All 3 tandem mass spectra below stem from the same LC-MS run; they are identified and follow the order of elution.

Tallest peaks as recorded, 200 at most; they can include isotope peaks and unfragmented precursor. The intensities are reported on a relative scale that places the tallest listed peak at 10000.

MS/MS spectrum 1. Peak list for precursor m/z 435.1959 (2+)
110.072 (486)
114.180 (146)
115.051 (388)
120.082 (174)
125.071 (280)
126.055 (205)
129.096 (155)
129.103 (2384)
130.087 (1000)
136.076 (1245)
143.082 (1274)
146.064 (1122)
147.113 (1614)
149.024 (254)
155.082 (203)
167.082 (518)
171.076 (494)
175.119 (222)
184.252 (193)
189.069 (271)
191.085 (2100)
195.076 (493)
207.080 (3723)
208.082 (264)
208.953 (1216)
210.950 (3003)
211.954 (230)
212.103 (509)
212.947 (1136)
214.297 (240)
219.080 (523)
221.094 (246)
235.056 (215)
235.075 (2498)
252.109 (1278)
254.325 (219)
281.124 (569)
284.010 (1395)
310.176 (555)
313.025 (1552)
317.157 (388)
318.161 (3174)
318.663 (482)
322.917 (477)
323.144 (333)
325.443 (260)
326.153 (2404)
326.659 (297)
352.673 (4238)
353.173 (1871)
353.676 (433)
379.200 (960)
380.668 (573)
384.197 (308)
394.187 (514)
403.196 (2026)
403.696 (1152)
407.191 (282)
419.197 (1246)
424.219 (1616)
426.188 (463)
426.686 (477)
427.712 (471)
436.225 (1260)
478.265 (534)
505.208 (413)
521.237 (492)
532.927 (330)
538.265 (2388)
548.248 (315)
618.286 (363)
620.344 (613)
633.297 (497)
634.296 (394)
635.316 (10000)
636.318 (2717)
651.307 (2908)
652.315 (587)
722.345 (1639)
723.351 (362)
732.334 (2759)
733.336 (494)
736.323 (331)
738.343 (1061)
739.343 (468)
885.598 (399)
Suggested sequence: M[Oxidation]SPNNYK 99%
What each peak is:
y1+: 147.11
y2+: 310.18
y3+: 424.22
y4+: 538.27
y5+: 635.32
y5++: 318.16
y6+: 722.35
b2+: 235.08
y1-H2O+: 129.10
y1-NH3+: 130.09
y3-NH3+: 407.19
y4-NH3+: 521.24
y5-NH3+: 618.29
y6-H2O++: 352.67
b2-CH4SO+: 171.08
a2+: 207.08
precursor-CH4SO++: 403.20
precursor-H2O++: 426.19
precursor-NH3++: 426.69
int PN: 212.10
imm(Y): 136.08
a2+ M+1: 208.08
y5++ M+1: 318.66
y6-H2O++ M+1: 353.17
y6-H2O++ M+2: 353.68
precursor-CH4SO++ M+1: 403.70
y5+ M+1: 636.32
y6+ M+1: 723.35

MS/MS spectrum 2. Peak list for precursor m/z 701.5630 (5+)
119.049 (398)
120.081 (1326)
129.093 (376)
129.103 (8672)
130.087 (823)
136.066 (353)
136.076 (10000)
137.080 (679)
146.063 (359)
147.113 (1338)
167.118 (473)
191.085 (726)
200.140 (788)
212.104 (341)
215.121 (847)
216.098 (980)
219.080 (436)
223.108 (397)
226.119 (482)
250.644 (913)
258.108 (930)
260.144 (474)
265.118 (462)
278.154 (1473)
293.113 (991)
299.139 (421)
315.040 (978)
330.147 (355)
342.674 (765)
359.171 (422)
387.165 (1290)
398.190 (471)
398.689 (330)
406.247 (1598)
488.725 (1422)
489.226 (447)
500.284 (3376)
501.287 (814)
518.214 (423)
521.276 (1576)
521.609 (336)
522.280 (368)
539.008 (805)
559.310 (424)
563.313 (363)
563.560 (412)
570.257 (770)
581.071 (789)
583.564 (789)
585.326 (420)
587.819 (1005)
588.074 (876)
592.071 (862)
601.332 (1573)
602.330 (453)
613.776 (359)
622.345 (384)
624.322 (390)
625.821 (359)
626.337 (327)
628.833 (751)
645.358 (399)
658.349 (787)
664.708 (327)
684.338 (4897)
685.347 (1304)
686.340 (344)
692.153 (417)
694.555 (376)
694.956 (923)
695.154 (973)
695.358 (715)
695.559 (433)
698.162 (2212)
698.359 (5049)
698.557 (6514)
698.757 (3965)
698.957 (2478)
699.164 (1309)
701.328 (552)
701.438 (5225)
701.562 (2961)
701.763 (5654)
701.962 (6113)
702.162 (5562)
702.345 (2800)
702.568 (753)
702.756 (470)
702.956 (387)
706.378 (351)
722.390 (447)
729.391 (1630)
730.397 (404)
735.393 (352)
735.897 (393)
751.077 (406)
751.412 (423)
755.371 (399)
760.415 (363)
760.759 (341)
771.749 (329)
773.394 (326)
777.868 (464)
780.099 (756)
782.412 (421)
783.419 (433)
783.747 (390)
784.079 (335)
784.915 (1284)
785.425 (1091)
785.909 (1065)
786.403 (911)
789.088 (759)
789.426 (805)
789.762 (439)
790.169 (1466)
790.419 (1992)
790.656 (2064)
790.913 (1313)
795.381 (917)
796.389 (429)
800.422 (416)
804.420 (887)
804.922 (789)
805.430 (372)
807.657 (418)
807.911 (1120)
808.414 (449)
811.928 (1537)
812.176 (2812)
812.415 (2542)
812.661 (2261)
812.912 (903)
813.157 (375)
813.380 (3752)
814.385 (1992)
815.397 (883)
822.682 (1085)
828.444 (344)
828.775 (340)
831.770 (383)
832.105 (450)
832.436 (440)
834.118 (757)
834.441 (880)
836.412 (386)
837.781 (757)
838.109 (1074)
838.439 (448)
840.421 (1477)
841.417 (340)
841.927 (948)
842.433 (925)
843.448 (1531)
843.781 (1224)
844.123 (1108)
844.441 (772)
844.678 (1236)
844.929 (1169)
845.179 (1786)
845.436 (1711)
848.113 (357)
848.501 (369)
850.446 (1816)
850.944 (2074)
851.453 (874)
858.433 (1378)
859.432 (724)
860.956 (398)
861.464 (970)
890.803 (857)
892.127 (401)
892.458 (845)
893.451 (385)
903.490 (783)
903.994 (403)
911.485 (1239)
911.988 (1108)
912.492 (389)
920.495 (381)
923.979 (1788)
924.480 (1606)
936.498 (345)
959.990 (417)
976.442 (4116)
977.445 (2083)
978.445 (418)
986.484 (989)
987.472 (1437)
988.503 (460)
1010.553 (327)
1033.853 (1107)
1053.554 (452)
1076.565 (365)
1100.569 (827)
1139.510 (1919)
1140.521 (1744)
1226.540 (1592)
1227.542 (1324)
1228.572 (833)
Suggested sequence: KMSPNNYKERLFVLTKTNLSYYEYDKMK 99%
What each peak is:
y1+: 147.11
y2+: 278.15
y3+: 406.25
y4+: 521.28
y5+: 684.34
y5++: 342.67
y6+: 813.38
y7+: 976.44
y7++: 488.73
y8+: 1139.51
y8++: 570.26
y9+: 1226.54
y9++: 613.78
y12++: 777.87
b2+: 260.14
b13++: 804.42
b14++: 860.96
b15++: 911.49
b18+++: 722.39
b20+++: 789.09
b21+++: 843.45
y1-H2O+: 129.10
y1-NH3+: 130.09
y6-H2O++: 398.19
b3-NH3+: 330.15
precursor-NH3^5: 698.16
precursor^5: 701.56
imm(F): 120.08
imm(Y): 136.08
imm(Y) M+1: 137.08
y6-H2O++ M+1: 398.69
y7++ M+1: 489.23
y4+ M+1: 522.28
y5+ M+1: 685.35
precursor-NH3^5 M+1: 698.36
precursor-NH3^5 M+2: 698.56
precursor-NH3^5 M+3: 698.76
precursor^5 M+1: 701.76
precursor^5 M+2: 701.96
precursor^5 M+3: 702.16
b20+++ M+1: 789.43
b20+++ M+2: 789.76
b13++ M+1: 804.92
b13++ M+2: 805.43
y6+ M+1: 814.39
b21+++ M+1: 843.78
b21+++ M+2: 844.12
b15++ M+1: 911.99
b15++ M+2: 912.49
y7+ M+1: 977.45
y7+ M+2: 978.45
y8+ M+1: 1140.52
y9+ M+1: 1227.54

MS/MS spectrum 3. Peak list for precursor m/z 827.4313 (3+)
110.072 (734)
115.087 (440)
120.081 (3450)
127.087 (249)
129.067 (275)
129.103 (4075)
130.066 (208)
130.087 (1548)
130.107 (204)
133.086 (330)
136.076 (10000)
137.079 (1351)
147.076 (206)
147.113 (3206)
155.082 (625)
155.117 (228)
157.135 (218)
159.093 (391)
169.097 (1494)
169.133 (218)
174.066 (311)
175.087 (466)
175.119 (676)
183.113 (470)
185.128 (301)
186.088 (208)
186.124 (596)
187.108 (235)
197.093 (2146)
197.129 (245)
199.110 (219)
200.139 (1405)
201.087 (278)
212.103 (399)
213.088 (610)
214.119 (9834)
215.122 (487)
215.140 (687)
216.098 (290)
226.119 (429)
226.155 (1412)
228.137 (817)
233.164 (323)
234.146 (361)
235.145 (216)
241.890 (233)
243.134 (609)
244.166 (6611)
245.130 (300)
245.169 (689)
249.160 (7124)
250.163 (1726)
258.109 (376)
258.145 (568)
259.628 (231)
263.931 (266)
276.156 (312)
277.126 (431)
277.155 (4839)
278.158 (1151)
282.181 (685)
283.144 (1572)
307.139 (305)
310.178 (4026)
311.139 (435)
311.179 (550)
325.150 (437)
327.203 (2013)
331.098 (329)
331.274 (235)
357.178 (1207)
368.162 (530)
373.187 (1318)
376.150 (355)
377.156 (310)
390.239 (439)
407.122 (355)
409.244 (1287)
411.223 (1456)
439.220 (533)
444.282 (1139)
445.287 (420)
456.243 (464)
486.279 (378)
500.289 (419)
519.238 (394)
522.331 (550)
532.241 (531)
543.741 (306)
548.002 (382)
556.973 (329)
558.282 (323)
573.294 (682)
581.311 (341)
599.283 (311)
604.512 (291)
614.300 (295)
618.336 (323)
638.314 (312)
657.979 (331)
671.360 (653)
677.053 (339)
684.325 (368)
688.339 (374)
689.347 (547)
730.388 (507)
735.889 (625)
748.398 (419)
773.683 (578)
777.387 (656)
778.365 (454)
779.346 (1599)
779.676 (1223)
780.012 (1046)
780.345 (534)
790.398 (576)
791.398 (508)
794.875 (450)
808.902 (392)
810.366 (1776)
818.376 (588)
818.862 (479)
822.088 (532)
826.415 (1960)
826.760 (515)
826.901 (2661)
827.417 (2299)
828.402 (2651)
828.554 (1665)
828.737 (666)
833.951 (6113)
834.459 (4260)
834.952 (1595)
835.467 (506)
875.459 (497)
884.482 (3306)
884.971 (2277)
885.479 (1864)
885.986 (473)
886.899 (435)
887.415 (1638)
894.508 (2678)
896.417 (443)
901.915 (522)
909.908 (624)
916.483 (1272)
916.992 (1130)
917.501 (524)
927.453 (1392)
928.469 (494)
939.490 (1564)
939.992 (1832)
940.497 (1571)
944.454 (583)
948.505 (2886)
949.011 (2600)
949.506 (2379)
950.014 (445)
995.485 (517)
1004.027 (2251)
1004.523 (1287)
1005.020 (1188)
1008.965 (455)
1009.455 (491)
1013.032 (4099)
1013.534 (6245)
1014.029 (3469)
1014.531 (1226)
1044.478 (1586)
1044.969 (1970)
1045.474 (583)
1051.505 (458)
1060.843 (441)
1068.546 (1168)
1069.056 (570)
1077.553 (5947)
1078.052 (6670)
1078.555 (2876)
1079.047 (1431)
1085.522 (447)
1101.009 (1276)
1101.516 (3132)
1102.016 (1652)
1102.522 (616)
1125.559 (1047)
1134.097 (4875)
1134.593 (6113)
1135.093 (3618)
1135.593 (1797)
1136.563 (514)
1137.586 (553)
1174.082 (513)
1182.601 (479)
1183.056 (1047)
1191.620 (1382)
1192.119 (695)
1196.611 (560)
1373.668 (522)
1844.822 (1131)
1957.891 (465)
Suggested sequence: VNLEEQTPVERQYPFQIVYK 99%
What each peak is:
y1+: 147.11
y2+: 310.18
y3+: 409.24
y4+: 522.33
y7+: 894.51
y10++: 671.36
y11++: 735.89
y13++: 833.95
y14++: 884.48
y15++: 948.51
y16++: 1013.03
y17++: 1077.55
y18++: 1134.10
b2+: 214.12
b3+: 327.20
b4+: 456.24
y1-H2O+: 129.10
y1-NH3+: 130.09
y2-NH3++: 147.08
y14-H2O++: 875.46
y15-H2O++: 939.49
y16-H2O++: 1004.03
y17-H2O++: 1068.55
y18-NH3++: 1125.56
y19-NH3++: 1182.60
b2-NH3+: 197.09
b4-NH3+: 439.22
a2+: 186.12
int PV-CO: 169.13
int PV: 197.13
int LE-CO: 215.14
int LE: 243.13
int PF: 245.13
int EQ: 258.11
int NLE: 357.18
int PFQ: 373.19
imm(F): 120.08
imm(Y): 136.08
y1-H2O+ M+1: 130.11
imm(Y) M+1: 137.08
b2+ M+1: 215.12
y2+ M+1: 311.18
y13++ M+1: 834.46
y15-H2O++ M+1: 939.99
y15-H2O++ M+2: 940.50
y15++ M+1: 949.01
y15++ M+2: 949.51
y15++ M+3: 950.01
y16-H2O++ M+1: 1004.52
y16-H2O++ M+2: 1005.02
y16++ M+1: 1013.53
y16++ M+2: 1014.03
y16++ M+3: 1014.53
y17-H2O++ M+1: 1069.06
y17++ M+1: 1078.05
y17++ M+2: 1078.56
y18++ M+1: 1134.59
y18++ M+2: 1135.09
y18++ M+3: 1135.59

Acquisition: This sample is of Homo sapiens origin. Protein digestion was performed with trypsin. These are HCD spectra.